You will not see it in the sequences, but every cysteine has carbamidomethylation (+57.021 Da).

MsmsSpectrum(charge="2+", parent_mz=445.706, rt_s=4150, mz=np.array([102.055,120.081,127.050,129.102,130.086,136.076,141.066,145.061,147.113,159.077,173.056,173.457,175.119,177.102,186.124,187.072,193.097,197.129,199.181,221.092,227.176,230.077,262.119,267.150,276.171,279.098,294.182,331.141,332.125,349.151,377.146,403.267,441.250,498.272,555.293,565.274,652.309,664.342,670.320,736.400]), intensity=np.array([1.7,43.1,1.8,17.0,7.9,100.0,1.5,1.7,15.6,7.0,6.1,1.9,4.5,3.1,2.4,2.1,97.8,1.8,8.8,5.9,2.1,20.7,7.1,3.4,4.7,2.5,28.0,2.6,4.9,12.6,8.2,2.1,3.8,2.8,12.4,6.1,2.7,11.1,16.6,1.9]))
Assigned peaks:
120.081	imm(F)
129.102	y1-H2O
130.086	y1-NH3
136.076	imm(Y)
145.061	int. DG-CO
147.113	y1
173.056	int. DG
193.097	a2
221.092	b2
230.077	int. DGG
262.119	int. GGF
276.171	y2-H2O
279.098	int. YD
294.182	y2
377.146	int. DGGF
441.250	y3
498.272	y4
555.293	y5
652.309	y6-H2O
670.320	y6
ID: GYDGGFFK (99%)
Theoretical neutral mass: 889.3970 Da
Share of listed intensity explained: 83%
Cleavages seen: 6 of 7
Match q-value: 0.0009
From protein: Outer membrane protein, OMP85 family (HMPREF0397_1768, D5REY3)

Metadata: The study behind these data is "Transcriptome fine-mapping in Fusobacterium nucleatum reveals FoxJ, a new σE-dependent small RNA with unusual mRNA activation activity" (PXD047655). The sample material stems from Fusobacterium nucleatum subsp. nucleatum ATCC 23726. Sample details: strain: ATCC 23726; material: cells; genome: NZ_CP028109.1. The enzyme used for digestion was trypsin. These are HCD spectra acquired on Orbitrap Fusion.